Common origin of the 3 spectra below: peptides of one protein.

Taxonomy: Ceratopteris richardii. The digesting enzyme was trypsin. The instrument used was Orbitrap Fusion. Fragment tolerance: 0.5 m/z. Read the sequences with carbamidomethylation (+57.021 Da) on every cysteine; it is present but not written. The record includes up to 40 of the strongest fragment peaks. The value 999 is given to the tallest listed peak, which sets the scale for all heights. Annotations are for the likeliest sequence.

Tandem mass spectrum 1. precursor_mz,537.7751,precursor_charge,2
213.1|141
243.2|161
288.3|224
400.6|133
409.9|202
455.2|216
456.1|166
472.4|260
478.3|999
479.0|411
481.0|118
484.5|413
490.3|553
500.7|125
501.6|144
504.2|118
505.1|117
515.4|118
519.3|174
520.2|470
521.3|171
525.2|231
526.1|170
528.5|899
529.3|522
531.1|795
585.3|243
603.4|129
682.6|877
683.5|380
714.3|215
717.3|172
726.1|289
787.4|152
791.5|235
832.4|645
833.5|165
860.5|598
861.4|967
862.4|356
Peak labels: 243.2 -> b2; 288.3 -> y2; 455.2 -> b4-NH3; 490.3 -> y4; 528.5 -> prec-H2O++; 585.3 -> b5; 603.4 -> y5; 717.3 -> y6; 787.4 -> b7; 832.4 -> y7; 833.5 -> y7 isotope
Best hit: LEDNLSDLR
Estimated probability: 99%

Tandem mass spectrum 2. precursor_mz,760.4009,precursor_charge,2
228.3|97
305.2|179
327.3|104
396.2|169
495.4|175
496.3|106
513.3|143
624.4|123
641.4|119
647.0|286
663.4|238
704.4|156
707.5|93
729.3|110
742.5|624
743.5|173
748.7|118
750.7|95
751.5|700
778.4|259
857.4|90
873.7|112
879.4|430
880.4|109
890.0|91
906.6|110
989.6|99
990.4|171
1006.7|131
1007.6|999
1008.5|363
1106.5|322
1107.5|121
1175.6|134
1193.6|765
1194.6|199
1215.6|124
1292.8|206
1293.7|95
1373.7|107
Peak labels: 228.3 -> b2; 305.2 -> y3; 327.3 -> b3; 396.2 -> b4-H2O; 495.4 -> y10-H2O++ or b5-H2O; 513.3 -> b5; 624.4 -> b6-NH3; 641.4 -> b6; 647.0 -> y13++; 663.4 -> y7; 742.5 -> b7; 743.5 -> b7 isotope; 751.5 -> prec-H2O++; 778.4 -> y8; 857.4 -> b8; 879.4 -> y9; 880.4 -> y9 isotope; 989.6 -> y10-H2O; 990.4 -> y10-NH3; 1007.6 -> y10; 1008.5 -> y10 isotope; 1106.5 -> y11; 1107.5 -> y11 isotope; 1175.6 -> y12-H2O; 1193.6 -> y12; 1194.6 -> y12 isotope; 1215.6 -> b12; 1292.8 -> y13; 1293.7 -> y13 isotope; 1373.7 -> b14
Best hit: INVSVQTDGSTIGTK
Estimated probability: 99%

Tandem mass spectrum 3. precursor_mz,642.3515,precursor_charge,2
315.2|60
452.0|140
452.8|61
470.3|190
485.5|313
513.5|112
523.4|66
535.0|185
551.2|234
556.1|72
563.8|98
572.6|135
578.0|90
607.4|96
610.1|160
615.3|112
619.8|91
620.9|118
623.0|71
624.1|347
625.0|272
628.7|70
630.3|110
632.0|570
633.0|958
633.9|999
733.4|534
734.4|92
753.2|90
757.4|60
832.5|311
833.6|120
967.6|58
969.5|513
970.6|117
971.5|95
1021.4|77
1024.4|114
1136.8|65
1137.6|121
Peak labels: 315.2 -> b3; 485.5 -> y9++; 523.4 -> a5; 535.0 -> y10++; 551.2 -> b5; 633.0 -> prec-H2O++; 733.4 -> y7; 734.4 -> y7 isotope; 832.5 -> y8; 833.6 -> y8 isotope; 969.5 -> y9; 970.6 -> y9 isotope; 1024.4 -> b10; 1137.6 -> b11
Best hit: NTVHVSSGEILK
Estimated probability: 99%

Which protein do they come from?
5-oxoprolinase (KP509_30G031800, A0A8T2R247).

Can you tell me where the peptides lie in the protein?
INVSVQTDGSTIGTK (723-737), LEDNLSDLR (929-937), NTVHVSSGEILK (1252-1263).

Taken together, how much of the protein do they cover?
That is 36 of 1278 residues, so 3%.